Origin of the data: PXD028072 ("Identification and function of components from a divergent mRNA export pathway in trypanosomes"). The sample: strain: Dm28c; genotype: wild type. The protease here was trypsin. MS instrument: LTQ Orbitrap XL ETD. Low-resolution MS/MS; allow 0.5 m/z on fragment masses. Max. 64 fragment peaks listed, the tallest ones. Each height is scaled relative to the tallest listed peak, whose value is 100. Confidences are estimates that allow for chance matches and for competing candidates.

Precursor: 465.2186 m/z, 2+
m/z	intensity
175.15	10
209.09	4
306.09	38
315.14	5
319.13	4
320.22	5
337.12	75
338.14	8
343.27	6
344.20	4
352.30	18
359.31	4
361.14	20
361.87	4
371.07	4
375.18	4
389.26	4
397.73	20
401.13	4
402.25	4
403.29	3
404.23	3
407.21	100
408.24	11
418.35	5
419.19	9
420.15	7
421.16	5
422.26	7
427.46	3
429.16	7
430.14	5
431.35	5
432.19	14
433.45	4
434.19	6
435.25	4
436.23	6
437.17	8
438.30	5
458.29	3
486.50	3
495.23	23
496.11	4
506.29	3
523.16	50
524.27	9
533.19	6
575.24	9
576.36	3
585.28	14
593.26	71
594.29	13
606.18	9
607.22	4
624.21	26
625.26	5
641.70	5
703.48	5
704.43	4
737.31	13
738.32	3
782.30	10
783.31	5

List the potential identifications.
(pyro)-QPQWTMR (99%)

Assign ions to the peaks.
  175.15 y1
  209.09 b2
  306.09 y2
  319.13 b3-H2O
  337.12 b3
  352.30 y5-H2O++
  361.14 y5++
  389.26 y3-H2O
  407.21 y3
  408.24 y3 isotope
  495.23 a4
  523.16 b4
  524.27 b4 isotope
  575.24 y4-H2O
  576.36 y4-H2O isotope
  593.26 y4
  594.29 y4 isotope
  606.18 b5-H2O
  624.21 b5
  625.26 b5 isotope
  737.31 b6-H2O

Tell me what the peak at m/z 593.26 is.
m/z 593.26, ion y4, the last 4 residues (WTMR), charge 1+.

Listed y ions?
y1, y2, y3, y4 and y5.

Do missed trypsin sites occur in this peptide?
Count: 0.

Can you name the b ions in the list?
b2, b3, b4 and b5.